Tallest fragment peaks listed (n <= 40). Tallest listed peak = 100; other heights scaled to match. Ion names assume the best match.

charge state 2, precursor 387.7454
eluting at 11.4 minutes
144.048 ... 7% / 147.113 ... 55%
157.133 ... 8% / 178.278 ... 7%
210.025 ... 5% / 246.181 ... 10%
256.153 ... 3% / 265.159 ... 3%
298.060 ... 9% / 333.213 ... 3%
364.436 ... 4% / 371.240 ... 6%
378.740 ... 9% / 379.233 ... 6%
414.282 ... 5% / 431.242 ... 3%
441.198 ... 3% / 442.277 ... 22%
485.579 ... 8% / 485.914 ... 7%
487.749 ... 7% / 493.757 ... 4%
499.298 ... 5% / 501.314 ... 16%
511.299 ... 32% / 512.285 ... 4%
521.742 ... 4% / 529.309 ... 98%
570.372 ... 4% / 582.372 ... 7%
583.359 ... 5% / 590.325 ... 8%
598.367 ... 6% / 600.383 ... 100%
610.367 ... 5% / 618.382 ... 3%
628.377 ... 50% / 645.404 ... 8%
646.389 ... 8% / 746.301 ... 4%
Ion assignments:
  147.113 y1
  246.181 y2
  333.213 y3
  618.382 y6
  371.240 b3
  442.277 b4
  529.309 b5
  265.159 b5++
  628.377 b6
  511.299 b5-H2O
  512.285 b5-NH3
  256.153 b5-H2O++
  610.367 b6-H2O
  414.282 a4
  501.314 a5
  600.383 a6
  378.740 prec-H2O++
  379.233 prec-NH3++
Call: RTLASVK, very high
Mods: none; Formula: C33H63N11O10; Calculated monoisotopic mass: 773.4759 Da; Matched intensity: 77%; Backbone bonds with an ion: 5 of 6; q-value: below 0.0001; Neutral mass: 773.476 Da; Order not fixed by the main ion series: T2-L3

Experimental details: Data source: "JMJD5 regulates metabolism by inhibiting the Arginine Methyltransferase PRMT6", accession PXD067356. Organisms in this study: Homo sapiens and Mus musculus. The sample: genotype: JMJD5 catalytically dead mutant. Protease used: trypsin. Instrument used: Orbitrap Fusion Lumos. Fragmentation used: HCD.